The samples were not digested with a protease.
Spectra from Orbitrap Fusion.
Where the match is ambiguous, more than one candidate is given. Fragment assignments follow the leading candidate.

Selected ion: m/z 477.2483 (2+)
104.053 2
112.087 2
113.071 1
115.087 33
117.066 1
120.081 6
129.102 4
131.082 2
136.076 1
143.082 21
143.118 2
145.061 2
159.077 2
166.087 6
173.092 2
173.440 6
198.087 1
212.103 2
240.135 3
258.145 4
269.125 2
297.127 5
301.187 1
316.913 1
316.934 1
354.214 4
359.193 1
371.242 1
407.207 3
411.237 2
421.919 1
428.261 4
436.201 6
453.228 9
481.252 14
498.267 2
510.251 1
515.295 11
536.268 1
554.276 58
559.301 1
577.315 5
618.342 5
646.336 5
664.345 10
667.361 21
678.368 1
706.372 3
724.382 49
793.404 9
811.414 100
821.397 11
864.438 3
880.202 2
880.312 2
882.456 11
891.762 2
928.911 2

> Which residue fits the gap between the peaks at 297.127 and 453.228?
Peak-to-peak difference 156.101; matches arginine (R), residue mass 156.101.

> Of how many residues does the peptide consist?
Residue count: 9.

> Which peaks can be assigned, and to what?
{"y1": 166.09, "y2": 297.13, "y3": 453.23, "y4": 554.28, "y5": 667.36, "y6": 724.38, "y7": 811.41, "y8": 882.46, "b2": 143.08, "y3-NH3": 436.20, "y4-H2O": 536.27, "y6-H2O": 706.37, "y7-H2O": 793.40, "y8-H2O": 864.44, "b3-H2O": 212.10, "b4-H2O": 269.13, "a2": 115.09, "int. SG-CO": 117.07, "int. AS-CO": 131.08, "int. SG": 145.06, "int. AS": 159.08, "int. SGL-H2O": 240.14, "int. SGL": 258.15, "int. SGLT": 359.19, "int. LTR": 371.24, "int. GLTR": 428.26, "M immonium": 104.05, "R-NH3 immonium": 112.09, "F immonium": 120.08}

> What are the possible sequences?
AASGLTRMF
Confidence: 0.99

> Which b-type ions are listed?
b2.

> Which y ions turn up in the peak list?
y1, y2, y3, y4, y5, y6, y7 and y8.

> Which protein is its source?
Protein rogdi homolog (ROGDI, Q9GZN7), residues 172 to 180.

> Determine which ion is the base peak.
The signal at m/z 811.414 is annotated y7: the last 7 residues (SGLTRMF), charge 1+.